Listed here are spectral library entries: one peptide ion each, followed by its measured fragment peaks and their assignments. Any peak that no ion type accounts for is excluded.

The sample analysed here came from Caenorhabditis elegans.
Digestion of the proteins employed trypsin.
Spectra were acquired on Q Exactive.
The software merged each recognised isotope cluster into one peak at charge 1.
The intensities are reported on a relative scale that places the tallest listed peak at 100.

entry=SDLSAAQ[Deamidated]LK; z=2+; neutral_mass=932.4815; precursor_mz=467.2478
m/z (Th)	I	Ion
618.345	100	y6
731.429	44	y7
203.066	43	b2
531.314	38	y5
260.197	36	y2
175.071	30	a2
359.156	19	int SAAQ[Deamidated]
460.277	17	y4
201.123	16	int LS
147.113	13	y1
272.124	8	int AAQ[Deamidated]
230.113	8	int SAA
371.228	8	y3-H2O
201.087	8	int AQ[Deamidated]
316.150	8	b3
389.238	6	y3
846.457	6	y8
298.140	4	b3-H2O
173.129	4	int LS-CO
314.171	4	int AQ[Deamidated]L
242.186	4	y2-H2O
159.076	3	int SA
143.081	3	int AA
600.337	3	y6-H2O
713.424	2	y7-H2O
Certainty: 0.99